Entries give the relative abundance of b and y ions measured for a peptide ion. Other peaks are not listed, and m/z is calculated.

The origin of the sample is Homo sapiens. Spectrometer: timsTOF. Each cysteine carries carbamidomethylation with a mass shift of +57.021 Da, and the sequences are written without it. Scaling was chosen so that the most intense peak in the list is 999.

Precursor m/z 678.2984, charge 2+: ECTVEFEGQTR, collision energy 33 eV
#1 m/z 290.081 (I=999) = b2
#2 m/z 461.247 (I=874) = y4
#3 m/z 590.289 (I=507) = y5
#4 m/z 619.239 (I=617) = b5
#5 m/z 737.358 (I=529) = y6
#6 m/z 866.400 (I=309) = y7
#7 m/z 965.469 (I=411) = y8
#8 m/z 1066.516 (I=441) = y9

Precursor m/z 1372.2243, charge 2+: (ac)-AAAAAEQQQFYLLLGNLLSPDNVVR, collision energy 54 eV
#1 m/z 256.129 (I=610) = b3
#2 m/z 274.187 (I=631) = y2
#3 m/z 327.166 (I=337) = b4
#4 m/z 398.203 (I=373) = b5
#5 m/z 487.299 (I=216) = y4
#6 m/z 527.246 (I=337) = b6
#7 m/z 602.326 (I=505) = y5
#8 m/z 655.305 (I=195) = b7
#9 m/z 699.378 (I=415) = y6
#10 m/z 786.410 (I=999) = y7
#11 m/z 899.495 (I=273) = y8
#12 m/z 911.422 (I=231) = b9
#13 m/z 1058.490 (I=247) = b10
#14 m/z 1126.621 (I=242) = y10
#15 m/z 1183.643 (I=620) = y11
#16 m/z 1221.553 (I=210) = b11
#17 m/z 1296.727 (I=305) = y12
#18 m/z 1334.638 (I=242) = b12
#19 m/z 1409.811 (I=505) = y13
#20 m/z 1447.722 (I=315) = b13
#21 m/z 1522.895 (I=494) = y14
#22 m/z 1560.806 (I=315) = b14

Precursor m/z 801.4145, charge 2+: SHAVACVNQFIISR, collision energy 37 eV
#1 m/z 225.098 (I=802) = b2
#2 m/z 296.135 (I=621) = b3
#3 m/z 375.235 (I=999) = y3
#4 m/z 395.204 (I=362) = b4
#5 m/z 466.241 (I=244) = b5
#6 m/z 488.319 (I=724) = y4
#7 m/z 626.271 (I=621) = b6
#8 m/z 635.388 (I=456) = y5
#9 m/z 725.340 (I=606) = b7
#10 m/z 763.446 (I=488) = y6
#11 m/z 839.383 (I=189) = b8
#12 m/z 877.489 (I=291) = y7
#13 m/z 967.441 (I=511) = b9
#14 m/z 976.557 (I=220) = y8
#15 m/z 1136.588 (I=425) = y9
#16 m/z 1207.625 (I=252) = y10
#17 m/z 1227.594 (I=904) = b11
#18 m/z 1306.694 (I=566) = y11
#19 m/z 1340.678 (I=275) = b12
#20 m/z 1377.731 (I=684) = y12

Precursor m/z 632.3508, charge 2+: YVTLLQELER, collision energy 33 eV
#1 m/z 263.139 (I=82) = b2
#2 m/z 304.162 (I=200) = y2
#3 m/z 364.187 (I=283) = b3
#4 m/z 417.246 (I=263) = y3
#5 m/z 477.271 (I=359) = b4
#6 m/z 546.288 (I=255) = y4
#7 m/z 590.355 (I=131) = b5
#8 m/z 674.347 (I=654) = y5
#9 m/z 787.431 (I=801) = y6
#10 m/z 847.456 (I=106) = b7
#11 m/z 900.515 (I=165) = y7
#12 m/z 1001.563 (I=999) = y8
#13 m/z 1100.631 (I=90) = y9

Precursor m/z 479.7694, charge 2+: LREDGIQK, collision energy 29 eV
#1 m/z 270.192 (I=85) = b2
#2 m/z 275.171 (I=78) = y2
#3 m/z 388.255 (I=64) = y3
#4 m/z 399.235 (I=88) = b3
#5 m/z 445.277 (I=79) = y4
#6 m/z 514.262 (I=291) = b4
#7 m/z 560.304 (I=101) = y5
#8 m/z 571.283 (I=700) = b5
#9 m/z 684.367 (I=999) = b6
#10 m/z 689.346 (I=141) = y6
#11 m/z 812.426 (I=501) = b7

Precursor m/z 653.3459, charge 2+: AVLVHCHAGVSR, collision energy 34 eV
#1 m/z 284.197 (I=669) = b3
#2 m/z 383.265 (I=999) = b4
#3 m/z 418.241 (I=806) = y4
#4 m/z 489.278 (I=669) = y5
#5 m/z 520.324 (I=605) = b5
#6 m/z 626.337 (I=412) = y6
#7 m/z 680.355 (I=238) = b6
#8 m/z 786.368 (I=641) = y7
#9 m/z 888.451 (I=422) = b8
#10 m/z 923.426 (I=825) = y8
#11 m/z 1022.495 (I=504) = y9
#12 m/z 1044.541 (I=367) = b10

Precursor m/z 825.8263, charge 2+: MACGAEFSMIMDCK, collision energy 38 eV
#1 m/z 203.085 (I=236) = b2
#2 m/z 307.143 (I=66) = y2
#3 m/z 363.116 (I=565) = b3
#4 m/z 420.137 (I=489) = b4
#5 m/z 422.170 (I=550) = y3
#6 m/z 491.174 (I=740) = b5
#7 m/z 553.211 (I=999) = y4
#8 m/z 620.217 (I=443) = b6
#9 m/z 666.295 (I=227) = y5
#10 m/z 767.285 (I=305) = b7
#11 m/z 797.335 (I=118) = y6
#12 m/z 854.317 (I=127) = b8
#13 m/z 884.367 (I=486) = y7
#14 m/z 985.358 (I=54) = b9
#15 m/z 1031.436 (I=349) = y8
#16 m/z 1098.442 (I=120) = b10
#17 m/z 1160.479 (I=229) = y9
#18 m/z 1229.482 (I=70) = b11
#19 m/z 1231.516 (I=65) = y10
#20 m/z 1288.537 (I=164) = y11
#21 m/z 1344.509 (I=78) = b12
#22 m/z 1448.568 (I=61) = y12
#23 m/z 1504.540 (I=127) = b13
#24 m/z 1519.605 (I=52) = y13

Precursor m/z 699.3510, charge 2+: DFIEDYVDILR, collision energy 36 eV
#1 m/z 263.103 (I=426) = b2
#2 m/z 288.203 (I=352) = y2
#3 m/z 376.187 (I=295) = b3
#4 m/z 401.287 (I=253) = y3
#5 m/z 505.229 (I=106) = b4
#6 m/z 516.314 (I=381) = y4
#7 m/z 615.382 (I=503) = y5
#8 m/z 620.256 (I=189) = b5
#9 m/z 778.446 (I=301) = y6
#10 m/z 783.320 (I=333) = b6
#11 m/z 893.473 (I=746) = y7
#12 m/z 997.415 (I=138) = b8
#13 m/z 1022.515 (I=999) = y8
#14 m/z 1110.499 (I=99) = b9
#15 m/z 1135.599 (I=202) = y9

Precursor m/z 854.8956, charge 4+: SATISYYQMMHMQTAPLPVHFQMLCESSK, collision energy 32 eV
#1 m/z 260.124 (I=999) = b3
#2 m/z 321.177 (I=960) = y3
#3 m/z 373.208 (I=671) = b4
#4 m/z 460.240 (I=492) = b5
#5 m/z 610.250 (I=476) = y5
#6 m/z 623.304 (I=343) = b6
#7 m/z 657.286 (I=265) = b11 2+
#8 m/z 723.334 (I=507) = y6
#9 m/z 731.844 (I=687) = y12 2+
#10 m/z 786.367 (I=632) = b7
#11 m/z 786.836 (I=929) = b13 2+
#12 m/z 788.387 (I=500) = y13 2+
#13 m/z 836.913 (I=609) = y14 2+
#14 m/z 837.360 (I=718) = b14 2+
#15 m/z 854.375 (I=851) = y7
#16 m/z 914.425 (I=390) = b8
#17 m/z 922.955 (I=851) = y16 2+
#18 m/z 1045.466 (I=468) = b9
#19 m/z 1176.506 (I=484) = b10

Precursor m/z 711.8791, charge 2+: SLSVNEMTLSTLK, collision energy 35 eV
#1 m/z 201.123 (I=251) = b2
#2 m/z 260.197 (I=171) = y2
#3 m/z 288.155 (I=719) = b3
#4 m/z 361.245 (I=510) = y3
#5 m/z 387.224 (I=393) = b4
#6 m/z 448.277 (I=999) = y4
#7 m/z 501.267 (I=280) = b5
#8 m/z 561.361 (I=514) = y5
#9 m/z 630.309 (I=159) = b6
#10 m/z 662.408 (I=781) = y6
#11 m/z 761.350 (I=121) = b7
#12 m/z 793.449 (I=615) = y7
#13 m/z 862.398 (I=205) = b8
#14 m/z 922.491 (I=811) = y8
#15 m/z 1036.534 (I=372) = y9
#16 m/z 1135.603 (I=238) = y10
#17 m/z 1222.635 (I=999) = y11
#18 m/z 1276.645 (I=242) = b12